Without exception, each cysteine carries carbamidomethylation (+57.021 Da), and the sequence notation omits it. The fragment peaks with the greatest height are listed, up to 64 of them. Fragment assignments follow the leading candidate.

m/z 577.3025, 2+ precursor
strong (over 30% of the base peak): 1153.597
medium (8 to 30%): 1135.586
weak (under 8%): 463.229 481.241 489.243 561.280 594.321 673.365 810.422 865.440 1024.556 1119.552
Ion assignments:
1153.597 prec
810.422 y7
673.365 y6
481.241 b3
594.321 b4
489.243 y4
463.229 b3-H2O
865.440 b7
1024.556 y8
Proposed peptides:
1. EK[hydroxyisobutyryl]HLAAENR | 0.40

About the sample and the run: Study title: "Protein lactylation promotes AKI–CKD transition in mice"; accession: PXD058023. Species sampled: Mus musculus. Protease: trypsin. The data come from timsTOF Pro. Note that fragments of known charge are reported as if singly charged.